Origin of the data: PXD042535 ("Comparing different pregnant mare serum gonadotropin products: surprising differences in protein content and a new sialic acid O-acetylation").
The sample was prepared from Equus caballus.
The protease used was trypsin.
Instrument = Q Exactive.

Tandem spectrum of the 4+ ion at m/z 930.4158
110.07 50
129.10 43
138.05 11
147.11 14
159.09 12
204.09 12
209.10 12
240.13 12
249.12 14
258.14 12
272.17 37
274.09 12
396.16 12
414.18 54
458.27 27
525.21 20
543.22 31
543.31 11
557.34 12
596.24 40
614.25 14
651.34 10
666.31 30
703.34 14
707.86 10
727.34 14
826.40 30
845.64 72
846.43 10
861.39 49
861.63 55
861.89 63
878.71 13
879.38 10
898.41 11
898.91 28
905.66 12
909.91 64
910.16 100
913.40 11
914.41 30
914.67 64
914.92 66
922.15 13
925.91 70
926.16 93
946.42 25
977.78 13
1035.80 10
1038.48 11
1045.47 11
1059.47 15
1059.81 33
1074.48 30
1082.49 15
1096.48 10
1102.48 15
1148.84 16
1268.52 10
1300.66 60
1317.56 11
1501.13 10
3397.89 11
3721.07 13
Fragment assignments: 110.07 Imm-H, 129.10 y1-18, 147.11 y1, 249.12 a2, 258.14 y2-18, 396.16 b3-18, 414.18 b3, 525.21 b4-18, 543.22 b4, 543.31 y5, 596.24 b5-18, 614.25 b5, 666.31 y11(2+), 703.34 y6, 727.34 b6, 826.40 b7, 861.39 y29(4+), 861.63 y29(4+)+i, 861.89 y29(4+)+2i, 878.71 y22(3+), 914.41 p-64(4+), 914.67 p-64(4+)+i, 914.92 p-64(4+)+2i, 925.91 p-18(4+), 926.16 p-17(4+), 946.42 y8, 1035.80 y26(3+), 1059.47 y27(3+), 1059.81 y27(3+)+i, 1074.48 y9, 1102.48 y28(3+), 1317.56 y22(2+)
Shortlist:
#1 EFHEAIVC(cam)VGM(ox)DKSEIM(ox)YTDEKQDQC(cam)GPLEK, 90%
Formula: C156H244N40O57S4
Monoisotopic mass: 3717.6307 Da
Intensity explained: 61%
Cleavages seen: 13 of 30
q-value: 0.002
Taxon: Equus caballus
Observed mass: 3717.634 Da